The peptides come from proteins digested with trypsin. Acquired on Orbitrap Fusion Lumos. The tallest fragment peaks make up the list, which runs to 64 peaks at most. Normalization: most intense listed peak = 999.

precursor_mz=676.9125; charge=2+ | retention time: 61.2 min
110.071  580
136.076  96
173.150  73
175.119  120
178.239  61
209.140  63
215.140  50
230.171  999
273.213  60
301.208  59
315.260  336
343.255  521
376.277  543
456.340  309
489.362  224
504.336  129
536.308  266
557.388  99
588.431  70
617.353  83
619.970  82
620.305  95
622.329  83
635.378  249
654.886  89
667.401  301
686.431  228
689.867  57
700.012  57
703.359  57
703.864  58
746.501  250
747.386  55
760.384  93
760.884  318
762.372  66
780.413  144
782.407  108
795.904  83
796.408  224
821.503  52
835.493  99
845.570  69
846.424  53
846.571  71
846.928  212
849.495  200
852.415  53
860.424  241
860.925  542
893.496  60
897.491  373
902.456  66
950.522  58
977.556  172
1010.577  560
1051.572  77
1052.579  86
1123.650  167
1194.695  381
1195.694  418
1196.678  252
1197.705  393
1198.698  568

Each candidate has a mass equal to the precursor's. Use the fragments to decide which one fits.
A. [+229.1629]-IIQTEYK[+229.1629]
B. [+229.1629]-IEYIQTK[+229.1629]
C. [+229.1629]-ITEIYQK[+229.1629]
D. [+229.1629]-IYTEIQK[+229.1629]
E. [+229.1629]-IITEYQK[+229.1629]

E fits best. Match counts for b and y ions: 6 for A, 4 for B, 8 for C, 6 for D and 11 for E.

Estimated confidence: 0.95
Ions assigned: 376.277 [y1+], 504.336 [y2+], 667.401 [y3+], 897.491 [y5+], 1010.577 [y6+], 343.255 [b1+], 456.340 [b2+], 557.388 [b3+], 686.431 [b4+], 849.495 [b5+], 977.556 [b6+], 315.260 [a1+], 821.503 [a5+], 136.076 [imm Y], 230.171 [tag ion]